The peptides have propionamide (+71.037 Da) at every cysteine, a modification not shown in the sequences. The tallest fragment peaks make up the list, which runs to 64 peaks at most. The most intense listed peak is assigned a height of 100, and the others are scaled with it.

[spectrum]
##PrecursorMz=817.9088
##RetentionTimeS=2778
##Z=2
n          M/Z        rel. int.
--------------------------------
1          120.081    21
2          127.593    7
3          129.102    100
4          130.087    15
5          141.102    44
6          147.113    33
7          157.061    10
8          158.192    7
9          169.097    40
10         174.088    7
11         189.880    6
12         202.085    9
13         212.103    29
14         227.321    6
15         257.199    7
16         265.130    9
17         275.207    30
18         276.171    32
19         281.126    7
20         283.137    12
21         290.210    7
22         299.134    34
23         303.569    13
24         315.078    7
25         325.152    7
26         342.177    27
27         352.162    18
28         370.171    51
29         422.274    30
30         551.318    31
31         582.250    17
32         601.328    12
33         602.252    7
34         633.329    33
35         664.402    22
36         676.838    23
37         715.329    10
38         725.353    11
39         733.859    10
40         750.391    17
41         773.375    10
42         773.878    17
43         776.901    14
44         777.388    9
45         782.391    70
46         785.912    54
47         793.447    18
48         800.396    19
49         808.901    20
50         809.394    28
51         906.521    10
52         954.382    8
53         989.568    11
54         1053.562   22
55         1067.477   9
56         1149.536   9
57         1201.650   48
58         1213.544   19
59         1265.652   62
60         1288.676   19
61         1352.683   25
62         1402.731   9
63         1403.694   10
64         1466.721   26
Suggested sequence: APNSPDM[Oxidation]LEIEFKK (confidence 99%)
Modified residues: oxidation on M7 | Mass error: +0.5 ppm | Bond coverage: 12 of 13 | From protein: Argininosuccinate synthase (ASS1, P14568) | Position in protein: 216-229 | Protein's organism: Bos taurus | Order not shown by the fragments: P5-D6
Annotation:
147.11 y1
275.21 y2
422.27 y3
551.32 y4
664.40 y5
793.45 y6
906.52 y7
1053.56 y8
1265.65 y10
633.33 y10++
1352.68 y11
676.84 y11++
1466.72 y12
733.86 y12++
782.39 y13++
169.10 b2
283.14 b3
370.17 b4
582.25 b6
1213.54 b11
129.10 y1-H2O
130.09 y1-NH3
257.20 y2-H2O
989.57 y8-CH4SO
1201.65 y10-CH4SO
601.33 y10-CH4SO++
1288.68 y11-CH4SO
725.35 y12-NH3++
750.39 y13-CH4SO++
773.38 y13-H2O++
773.88 y13-NH3++
265.13 b3-H2O
352.16 b4-H2O
954.38 b9-NH3
1067.48 b10-NH3
1149.54 b11-CH4SO
141.10 a2
342.18 a4
785.91 parent-CH4SO++
808.90 parent-H2O++
809.39 parent-NH3++
212.10 PN internal
276.17 FK internal
281.13 PNS-H2O internal
299.13 PNS internal
602.25 PDM[Oxidation]LE internal
715.33 PDM[Oxidation]LEI internal
120.08 immonium F

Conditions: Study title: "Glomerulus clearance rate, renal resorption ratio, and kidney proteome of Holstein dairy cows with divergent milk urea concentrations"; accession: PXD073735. The sample under study is from Bos taurus. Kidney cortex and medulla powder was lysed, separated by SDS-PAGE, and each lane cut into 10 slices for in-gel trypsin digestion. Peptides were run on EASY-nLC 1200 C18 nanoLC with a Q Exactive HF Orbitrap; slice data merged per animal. The peptides come from proteins digested with trypsin. Recorded on Q Exactive HF.